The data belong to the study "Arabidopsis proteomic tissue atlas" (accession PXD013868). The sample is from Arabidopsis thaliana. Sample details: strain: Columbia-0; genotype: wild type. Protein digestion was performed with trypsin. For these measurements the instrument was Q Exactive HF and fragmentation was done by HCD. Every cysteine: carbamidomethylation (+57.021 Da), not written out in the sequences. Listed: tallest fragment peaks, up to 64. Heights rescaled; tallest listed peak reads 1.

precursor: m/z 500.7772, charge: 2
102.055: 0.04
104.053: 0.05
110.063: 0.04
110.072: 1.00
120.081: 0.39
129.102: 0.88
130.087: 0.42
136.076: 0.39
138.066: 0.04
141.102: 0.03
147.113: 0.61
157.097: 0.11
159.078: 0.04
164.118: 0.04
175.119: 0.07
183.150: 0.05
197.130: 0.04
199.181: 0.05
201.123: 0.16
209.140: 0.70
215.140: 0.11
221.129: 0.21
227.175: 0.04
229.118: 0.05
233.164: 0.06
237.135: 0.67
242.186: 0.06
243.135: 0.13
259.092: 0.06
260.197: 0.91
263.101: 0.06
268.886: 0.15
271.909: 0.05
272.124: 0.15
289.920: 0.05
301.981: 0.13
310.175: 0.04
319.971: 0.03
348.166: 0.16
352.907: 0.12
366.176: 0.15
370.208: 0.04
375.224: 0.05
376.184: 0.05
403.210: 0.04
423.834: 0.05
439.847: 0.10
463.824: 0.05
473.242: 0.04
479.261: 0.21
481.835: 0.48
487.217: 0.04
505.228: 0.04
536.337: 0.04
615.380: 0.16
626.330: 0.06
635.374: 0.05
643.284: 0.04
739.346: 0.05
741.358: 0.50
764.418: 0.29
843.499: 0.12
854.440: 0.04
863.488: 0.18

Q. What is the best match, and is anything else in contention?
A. HVELFDLK - 99%

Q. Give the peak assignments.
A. 147.11 y1; 260.20 y2; 375.22 y3; 635.37 y5; 764.42 y6; 863.49 y7; 237.14 b2; 366.18 b3; 479.26 b4; 626.33 b5; 741.36 b6; 854.44 b7; 129.10 y1-18; 130.09 y1-17; 242.19 y2-18; 348.17 b3-18; 209.14 a2; 201.12 int. VE-28; 215.14 int. EL-28; 229.12 int. VE; 243.14 int. EL; 263.10 int. FD; 376.18 int. LFD; 505.23 int. ELFD; 102.06 immonium E; 110.07 immonium H; 120.08 immonium F

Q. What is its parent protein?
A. DPP6 N-terminal domain-like protein (C24_LOCUS2217, A0A5S9VGT3), residues 341 to 348 (shared; other genes: 4).

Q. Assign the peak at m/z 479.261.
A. The ion b4 accounts for m/z 479.261: the first 4 residues (HVEL), charge 1+.